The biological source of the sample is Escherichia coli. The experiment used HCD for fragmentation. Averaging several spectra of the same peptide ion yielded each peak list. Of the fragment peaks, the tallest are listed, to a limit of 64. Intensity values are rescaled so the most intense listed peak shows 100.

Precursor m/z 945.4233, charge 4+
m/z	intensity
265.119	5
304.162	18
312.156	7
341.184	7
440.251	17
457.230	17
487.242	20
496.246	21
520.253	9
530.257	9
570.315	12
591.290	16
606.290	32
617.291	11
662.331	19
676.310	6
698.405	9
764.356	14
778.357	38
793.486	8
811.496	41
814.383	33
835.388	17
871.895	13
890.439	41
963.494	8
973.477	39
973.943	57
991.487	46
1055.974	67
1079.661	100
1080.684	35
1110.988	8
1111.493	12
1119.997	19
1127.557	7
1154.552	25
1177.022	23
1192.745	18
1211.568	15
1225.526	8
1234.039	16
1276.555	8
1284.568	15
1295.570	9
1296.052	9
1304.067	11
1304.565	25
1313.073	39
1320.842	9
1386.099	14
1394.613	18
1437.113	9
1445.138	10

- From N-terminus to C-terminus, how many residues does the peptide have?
  Residue count: 32.

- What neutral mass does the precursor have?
  Applying (m/z − 1.00728) × 4 yields 3777.664 Da.

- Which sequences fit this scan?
  REAYAADITYGTNNEYGFDYLRDNMAFSPEER
Assignment confidence: 99%

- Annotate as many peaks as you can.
  * 265.119 = TY internal
* 304.162 = y2
* 487.242 = b9-H2O 2+
* 496.246 = b9 2+
* 520.253 = b4
* 530.257 = y4
* 591.290 = b5
* 606.290 = b11 2+
* 617.291 = y5
* 662.331 = b6
* 676.310 = y11 2+
* 764.356 = y6
* 814.383 = y13 2+
* 835.388 = y7
* 871.895 = y14 2+
* 890.439 = b8
* 963.494 = a9
* 973.477 = b9-H2O
* 973.943 = y16 2+
* 991.487 = b9
* 1110.988 = y18-H2O 2+
* 1111.493 = y18-H2O 2+ iso1
* 1119.997 = y18 2+
* 1154.552 = b10
* 1177.022 = y19 2+
* 1211.568 = b11
* 1225.526 = y20-NH3 2+
* 1234.039 = y20 2+
* 1284.568 = y21 2+
* 1304.067 = y22-H2O 2+
* 1304.565 = y22-NH3 2+
* 1313.073 = y22 2+
* 1386.099 = y23-NH3 2+
* 1394.613 = y23 2+
* 1445.138 = y24 2+